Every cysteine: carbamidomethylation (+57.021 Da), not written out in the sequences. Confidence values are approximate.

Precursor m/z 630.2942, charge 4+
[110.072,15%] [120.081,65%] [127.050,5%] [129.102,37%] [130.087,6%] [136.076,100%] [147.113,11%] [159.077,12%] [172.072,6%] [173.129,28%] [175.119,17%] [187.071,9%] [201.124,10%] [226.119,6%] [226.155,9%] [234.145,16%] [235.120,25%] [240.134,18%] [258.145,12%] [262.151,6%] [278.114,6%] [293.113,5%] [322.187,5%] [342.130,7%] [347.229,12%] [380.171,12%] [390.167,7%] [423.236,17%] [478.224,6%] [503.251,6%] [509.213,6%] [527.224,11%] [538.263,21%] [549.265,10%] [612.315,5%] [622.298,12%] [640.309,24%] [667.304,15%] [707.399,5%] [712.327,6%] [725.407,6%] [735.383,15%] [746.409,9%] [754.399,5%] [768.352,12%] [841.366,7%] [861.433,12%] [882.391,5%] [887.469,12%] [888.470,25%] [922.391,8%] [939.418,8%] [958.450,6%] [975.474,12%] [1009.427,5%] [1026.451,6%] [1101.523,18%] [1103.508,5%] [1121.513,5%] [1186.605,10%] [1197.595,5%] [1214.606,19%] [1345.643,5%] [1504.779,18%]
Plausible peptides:
1. KNPKPEDYELMFSGNTEDTFR	99%
Mods: none
Chemical formula: C110H164N28O38S
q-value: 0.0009
Neutral mass: 2517.148 Da
Order not shown by the fragments: K1-E9
Assigned peaks:
[110.072,15%](unassigned) [120.081,65%](imm(F)) [127.050,5%](unassigned) [129.102,37%](unassigned) [130.087,6%](unassigned) [136.076,100%](imm(Y)) [147.113,11%](unassigned) [159.077,12%](unassigned) [172.072,6%](int. GN) [173.129,28%](unassigned) [175.119,17%](y1) [187.071,9%](unassigned) [201.124,10%](unassigned) [226.119,6%](b2-NH3) [226.155,9%](int. PK) [234.145,16%](unassigned) [235.120,25%](unassigned) [240.134,18%](unassigned) [258.145,12%](unassigned) [262.151,6%](unassigned) [278.114,6%](unassigned) [293.113,5%](int. YE) [322.187,5%](y2) [342.130,7%](int. PED) [347.229,12%](unassigned) [380.171,12%](unassigned) [390.167,7%](unassigned) [423.236,17%](y3) [478.224,6%](unassigned) [503.251,6%](unassigned) [509.213,6%](unassigned) [527.224,11%](unassigned) [538.263,21%](y4) [549.265,10%](unassigned) [612.315,5%](unassigned) [622.298,12%](unassigned) [640.309,24%](unassigned) [667.304,15%](y5) [707.399,5%](unassigned) [712.327,6%](unassigned) [725.407,6%](unassigned) [735.383,15%](unassigned) [746.409,9%](unassigned) [754.399,5%](unassigned) [768.352,12%](y6) [841.366,7%](unassigned) [861.433,12%](unassigned) [882.391,5%](y7) [887.469,12%](unassigned) [888.470,25%](unassigned) [922.391,8%](y8-NH3) [939.418,8%](y8) [958.450,6%](unassigned) [975.474,12%](unassigned) [1009.427,5%](y9-NH3) [1026.451,6%](y9) [1101.523,18%](b9) [1103.508,5%](unassigned) [1121.513,5%](unassigned) [1186.605,10%](a10) [1197.595,5%](unassigned) [1214.606,19%](b10) [1345.643,5%](b11) [1504.779,18%](unassigned)

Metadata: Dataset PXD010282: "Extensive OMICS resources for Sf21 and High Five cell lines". Species listed for the study: Spodoptera frugiperda and Trichoplusia ni. The sample: strain: Sf21; material: cells; extract: tryptic peptides, high pH reversed-phase prefractionated; method: MaxQuant Andromeda peak list, HCD FTMS. Digestion of the proteins employed trypsin. The software merged each recognised isotope cluster into one peak at charge 1.